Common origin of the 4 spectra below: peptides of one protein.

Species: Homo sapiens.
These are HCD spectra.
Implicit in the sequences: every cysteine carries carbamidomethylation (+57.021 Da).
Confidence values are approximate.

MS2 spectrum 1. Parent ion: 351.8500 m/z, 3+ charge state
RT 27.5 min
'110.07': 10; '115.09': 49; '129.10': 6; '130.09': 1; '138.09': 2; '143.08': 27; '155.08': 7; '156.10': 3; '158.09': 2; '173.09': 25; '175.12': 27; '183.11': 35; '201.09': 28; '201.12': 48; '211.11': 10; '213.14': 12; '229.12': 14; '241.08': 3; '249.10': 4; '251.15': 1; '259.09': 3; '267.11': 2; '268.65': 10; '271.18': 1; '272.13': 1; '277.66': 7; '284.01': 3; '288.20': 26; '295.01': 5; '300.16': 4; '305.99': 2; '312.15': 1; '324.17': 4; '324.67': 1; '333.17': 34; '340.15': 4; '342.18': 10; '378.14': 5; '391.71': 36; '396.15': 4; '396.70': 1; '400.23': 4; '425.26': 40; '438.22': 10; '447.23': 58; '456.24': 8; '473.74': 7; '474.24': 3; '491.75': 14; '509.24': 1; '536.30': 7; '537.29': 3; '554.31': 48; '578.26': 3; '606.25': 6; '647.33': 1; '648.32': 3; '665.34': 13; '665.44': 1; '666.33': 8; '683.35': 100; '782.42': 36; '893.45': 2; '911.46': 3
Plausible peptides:
#1 AAEVEEHLR (prob. 99%)
Fragment matches:
| m/z | ion |
|---|---|
| 110.07 | imm(H) |
| 115.09 | a2 |
| 143.08 | b2 |
| 158.09 | y1-NH3 |
| 173.09 | int(AE-CO) |
| 175.12 | y1 |
| 201.09 | int(AE) |
| 201.12 | int(EV-CO) |
| 211.11 | int(EV-H2O) |
| 213.14 | y3++ |
| 229.12 | int(EV) |
| 241.08 | int(EE-H2O) |
| 249.10 | int(EH-H2O) |
| 251.15 | int(HL) |
| 259.09 | int(EE) |
| 267.11 | int(EH) |
| 268.65 | y4-H2O++ |
| 271.18 | y2-NH3 |
| 272.13 | b3 |
| 277.66 | y4++ |
| 288.20 | y2 |
| 300.16 | int(AEV) |
| 333.17 | y5-H2O++ |
| 342.18 | y5++ |
| 378.14 | int(EEH-H2O) |
| 391.71 | y6++ |
| 396.15 | int(EEH) |
| 425.26 | y3 |
| 447.23 | y7-H2O++ |
| 456.24 | y7++ |
| 491.75 | y8++ |
| 509.24 | int(EEHL) |
| 536.30 | y4-H2O |
| 554.31 | y4 |
| 665.34 | y5-H2O |
| 683.35 | y5 |
| 782.42 | y6 |
| 893.45 | y7-H2O |
| 911.46 | y7 |

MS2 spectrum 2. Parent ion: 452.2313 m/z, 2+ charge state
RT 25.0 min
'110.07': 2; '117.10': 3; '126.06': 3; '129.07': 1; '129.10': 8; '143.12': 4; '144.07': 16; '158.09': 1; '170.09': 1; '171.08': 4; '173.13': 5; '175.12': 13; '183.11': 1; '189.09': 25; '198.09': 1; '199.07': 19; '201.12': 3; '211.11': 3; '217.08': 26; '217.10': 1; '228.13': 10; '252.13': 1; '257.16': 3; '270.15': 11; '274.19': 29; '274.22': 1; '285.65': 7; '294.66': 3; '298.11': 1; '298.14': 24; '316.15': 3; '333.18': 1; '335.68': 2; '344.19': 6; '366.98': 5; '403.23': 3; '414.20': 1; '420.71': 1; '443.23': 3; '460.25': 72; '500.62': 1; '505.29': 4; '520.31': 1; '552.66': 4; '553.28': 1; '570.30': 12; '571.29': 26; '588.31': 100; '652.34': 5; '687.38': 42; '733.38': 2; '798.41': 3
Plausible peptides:
#1 DTVQGEVR (prob. 99%)
Fragment matches:
| m/z | ion |
|---|---|
| 158.09 | y1-NH3 |
| 173.13 | int(TV-CO) |
| 175.12 | y1 |
| 183.11 | int(TV-H2O) |
| 189.09 | a2 |
| 199.07 | b2-H2O |
| 201.12 | int(TV) |
| 217.08 | b2 |
| 228.13 | int(VQ) |
| 257.16 | y2-NH3 |
| 274.19 | y2 |
| 285.65 | y5-H2O++ |
| 294.66 | y5++ |
| 298.14 | b3-H2O |
| 316.15 | b3 |
| 335.68 | y6-NH3++ |
| 344.19 | y6++ |
| 403.23 | y3 |
| 414.20 | int(VQGE) |
| 443.23 | p-H2O++ |
| 460.25 | y4 |
| 570.30 | y5-H2O |
| 571.29 | y5-NH3 |
| 588.31 | y5 |
| 687.38 | y6 |

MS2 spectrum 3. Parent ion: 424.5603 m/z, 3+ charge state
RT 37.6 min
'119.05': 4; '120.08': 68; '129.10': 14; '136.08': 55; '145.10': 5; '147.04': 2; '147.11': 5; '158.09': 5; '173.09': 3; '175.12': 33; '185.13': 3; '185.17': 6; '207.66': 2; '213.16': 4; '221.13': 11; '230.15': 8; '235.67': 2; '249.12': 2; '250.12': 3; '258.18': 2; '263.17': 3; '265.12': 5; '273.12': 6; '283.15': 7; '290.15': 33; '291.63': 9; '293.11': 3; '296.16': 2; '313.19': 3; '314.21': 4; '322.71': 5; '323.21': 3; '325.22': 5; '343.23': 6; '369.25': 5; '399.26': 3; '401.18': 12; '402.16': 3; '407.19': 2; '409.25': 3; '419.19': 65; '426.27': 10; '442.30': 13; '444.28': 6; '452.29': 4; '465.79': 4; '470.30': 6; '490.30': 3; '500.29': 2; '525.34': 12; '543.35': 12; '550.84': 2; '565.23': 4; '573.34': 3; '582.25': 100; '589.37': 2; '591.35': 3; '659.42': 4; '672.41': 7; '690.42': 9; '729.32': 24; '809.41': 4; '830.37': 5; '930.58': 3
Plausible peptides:
#1 TKLVTFYEDR (prob. 99%)
Fragment matches:
| m/z | ion |
|---|---|
| 120.08 | imm(F) |
| 136.08 | imm(Y) |
| 158.09 | y1-NH3 |
| 175.12 | y1 |
| 185.17 | int(LV-CO) |
| 213.16 | int(LV) |
| 221.13 | int(TF-CO) |
| 230.15 | b2 |
| 249.12 | int(TF) |
| 263.17 | b5-H2O++ |
| 265.12 | int(YE-CO) |
| 273.12 | y2-NH3 |
| 290.15 | y2 |
| 291.63 | y4++ |
| 293.11 | int(YE) |
| 314.21 | int(LVT) |
| 325.22 | b3-H2O |
| 343.23 | b3 |
| 401.18 | y3-H2O |
| 402.16 | y3-NH3 |
| 419.19 | y3 |
| 442.30 | b4 |
| 525.34 | b5-H2O |
| 543.35 | b5 |
| 582.25 | y4 |
| 672.41 | b6-H2O |
| 690.42 | b6 |
| 729.32 | y5 |
| 830.37 | y6 |

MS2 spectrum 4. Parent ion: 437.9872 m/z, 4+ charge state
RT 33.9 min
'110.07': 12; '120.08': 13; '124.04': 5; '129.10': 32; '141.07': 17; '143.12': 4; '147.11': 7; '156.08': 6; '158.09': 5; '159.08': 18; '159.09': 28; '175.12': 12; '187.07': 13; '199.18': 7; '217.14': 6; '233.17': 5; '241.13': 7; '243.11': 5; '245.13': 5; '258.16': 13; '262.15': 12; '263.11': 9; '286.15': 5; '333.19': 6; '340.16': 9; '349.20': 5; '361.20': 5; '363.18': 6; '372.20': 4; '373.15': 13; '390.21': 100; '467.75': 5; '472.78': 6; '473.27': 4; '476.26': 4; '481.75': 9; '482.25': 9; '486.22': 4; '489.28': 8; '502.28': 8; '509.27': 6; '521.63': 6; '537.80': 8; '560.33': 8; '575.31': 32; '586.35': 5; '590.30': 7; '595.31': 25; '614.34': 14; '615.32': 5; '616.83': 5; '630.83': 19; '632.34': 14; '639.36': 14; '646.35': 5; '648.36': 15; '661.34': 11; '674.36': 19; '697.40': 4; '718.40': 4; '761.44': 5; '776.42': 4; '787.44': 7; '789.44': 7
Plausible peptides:
#1 GEWVKPGAHINAVGASR (prob. 99%)
Fragment matches:
| m/z | ion |
|---|---|
| 110.07 | imm(H) |
| 158.09 | y1-NH3 |
| 159.08 | a2 |
| 159.09 | imm(W) |
| 175.12 | y1 |
| 187.07 | b2 |
| 245.13 | y2-NH3 |
| 258.16 | int(WV-CO) |
| 262.15 | y2 |
| 286.15 | int(WV) |
| 333.19 | y3 |
| 363.18 | int(PGAH) |
| 372.20 | y4-H2O |
| 373.15 | b3 |
| 390.21 | y4 |
| 476.26 | int(PGAHI) |
| 481.75 | b9++ |
| 482.25 | b9++ isotope |
| 489.28 | y5 |
| 521.63 | y15+++ |
| 575.31 | y12++ |
| 590.30 | int(PGAHIN) |
| 595.31 | b11++ |
| 630.83 | b12++ |
| 639.36 | y13++ |
| 674.36 | y7 |
| 787.44 | y8 |

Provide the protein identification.
Ketimine reductase mu-crystallin (CRYM, Q14894).

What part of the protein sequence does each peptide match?
AAEVEEHLR (10-18), TKLVTFYEDR (74-83), DTVQGEVR (179-186), GEWVKPGAHINAVGASR (214-230).

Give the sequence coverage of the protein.
44 of 314 amino acid residues (14%).